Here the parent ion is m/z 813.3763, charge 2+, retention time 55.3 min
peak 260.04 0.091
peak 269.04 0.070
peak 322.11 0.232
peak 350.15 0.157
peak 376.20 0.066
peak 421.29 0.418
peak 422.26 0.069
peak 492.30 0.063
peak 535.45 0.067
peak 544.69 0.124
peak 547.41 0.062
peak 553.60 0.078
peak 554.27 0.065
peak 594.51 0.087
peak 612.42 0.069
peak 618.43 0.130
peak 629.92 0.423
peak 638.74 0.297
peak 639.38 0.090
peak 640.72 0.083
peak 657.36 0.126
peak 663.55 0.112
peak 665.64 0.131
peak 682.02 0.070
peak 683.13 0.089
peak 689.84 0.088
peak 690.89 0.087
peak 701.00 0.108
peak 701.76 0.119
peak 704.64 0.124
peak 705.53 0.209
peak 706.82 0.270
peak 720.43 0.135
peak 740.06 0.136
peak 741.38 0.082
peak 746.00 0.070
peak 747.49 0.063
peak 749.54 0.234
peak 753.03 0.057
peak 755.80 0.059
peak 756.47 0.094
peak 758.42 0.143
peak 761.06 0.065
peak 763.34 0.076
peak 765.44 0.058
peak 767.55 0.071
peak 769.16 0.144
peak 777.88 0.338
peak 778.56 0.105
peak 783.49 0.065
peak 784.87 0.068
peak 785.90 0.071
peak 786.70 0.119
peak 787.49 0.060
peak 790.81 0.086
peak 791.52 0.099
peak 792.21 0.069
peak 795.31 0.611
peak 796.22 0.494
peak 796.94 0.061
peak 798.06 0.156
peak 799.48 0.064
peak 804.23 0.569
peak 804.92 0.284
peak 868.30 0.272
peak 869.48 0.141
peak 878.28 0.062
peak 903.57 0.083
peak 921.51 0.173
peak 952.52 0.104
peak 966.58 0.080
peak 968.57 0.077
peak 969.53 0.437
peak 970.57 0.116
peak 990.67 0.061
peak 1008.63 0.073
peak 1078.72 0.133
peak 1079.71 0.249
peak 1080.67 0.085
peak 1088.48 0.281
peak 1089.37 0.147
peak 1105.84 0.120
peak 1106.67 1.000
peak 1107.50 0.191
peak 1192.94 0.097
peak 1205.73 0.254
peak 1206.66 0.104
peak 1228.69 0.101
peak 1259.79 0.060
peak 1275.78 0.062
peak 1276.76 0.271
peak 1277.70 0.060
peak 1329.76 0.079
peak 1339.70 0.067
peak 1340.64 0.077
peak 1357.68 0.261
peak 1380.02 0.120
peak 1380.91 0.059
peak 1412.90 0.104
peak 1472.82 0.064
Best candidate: WYAVHTYSGYENK[+8.0142] (almost certain, 99%)
Mods: a heavy SILAC label on K13 | Error: -1.3 ppm | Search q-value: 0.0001 | Protein: Transcription termination/antitermination protein NusG (nusG, P0C1S3) | Protein positions: 10-22 | Precursor neutral mass: 1624.738 Da | Residues whose order the peaks leave open: G9-Y10, N12-K13
Fragment matches: 1106.67 (y9); 804.23 (precursor-18^2+); 969.53 (y8); 629.92 (y11-18^2+); 421.29 (b3); 868.30 (y7); 1276.76 (y11); 1357.68 (b11); 1205.73 (y10); 322.11 (a2); 705.53 (y6); 1107.50 (y9 iso1); 921.51 (b7); 350.15 (b2); 758.42 (b6); 869.48 (y7 iso1); 720.43 (y12^2+); 618.43 (y5); 657.36 (b5); 970.57 (y8 iso1); 1206.66 (y10 iso1); 952.52 (y8-17); 1228.69 (b10); 639.38 (b5-18); 903.57 (b7-18); 1329.76 (a11); 1008.63 (b8); 422.26 (b3 iso1); 1339.70 (b11-18); 492.30 (a4); 990.67 (b8-18); 1259.79 (y11-17); 1277.70 (y11 iso1)

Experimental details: The sample was sourced from Staphylococcus aureus subsp. aureus str. Newman. Digestion protease: trypsin. MS/MS fragmentation: CID. Low-resolution MS/MS; allow 0.5 m/z on fragment masses.